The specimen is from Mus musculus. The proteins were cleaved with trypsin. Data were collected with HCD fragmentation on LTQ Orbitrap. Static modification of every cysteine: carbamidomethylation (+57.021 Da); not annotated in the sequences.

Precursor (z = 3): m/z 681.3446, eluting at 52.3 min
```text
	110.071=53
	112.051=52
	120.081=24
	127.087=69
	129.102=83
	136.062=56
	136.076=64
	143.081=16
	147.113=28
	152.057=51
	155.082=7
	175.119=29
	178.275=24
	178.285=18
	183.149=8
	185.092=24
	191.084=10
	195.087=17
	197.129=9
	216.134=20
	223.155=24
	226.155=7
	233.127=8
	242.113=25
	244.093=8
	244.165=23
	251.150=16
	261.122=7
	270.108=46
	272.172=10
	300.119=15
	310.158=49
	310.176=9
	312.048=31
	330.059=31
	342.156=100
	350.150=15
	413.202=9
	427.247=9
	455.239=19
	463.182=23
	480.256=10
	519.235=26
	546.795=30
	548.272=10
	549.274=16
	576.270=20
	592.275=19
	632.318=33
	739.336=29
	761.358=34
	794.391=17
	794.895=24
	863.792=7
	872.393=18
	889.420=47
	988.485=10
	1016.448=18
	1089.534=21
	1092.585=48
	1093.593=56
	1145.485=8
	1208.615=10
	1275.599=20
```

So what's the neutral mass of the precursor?
2041.012 Da; that is (m/z − 1.00728) times 3.

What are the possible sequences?
FGHIPSKGETVQEICSPR (prob. 99%)

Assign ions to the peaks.
110.071 (H immonium), 120.081 (F immonium), 175.119 (y1), 272.172 (y2), 342.156 (b3), 427.247 (a4), 455.239 (b4), 519.235 (y4), 632.318 (y5), 761.358 (y6), 794.391 (y14^2), 794.895 (y14^2 M+1), 872.393 (y7-NH3), 889.420 (y7), 988.485 (y8), 1089.534 (y9), 1275.599 (y11)

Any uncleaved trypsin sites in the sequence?
1 (after K7).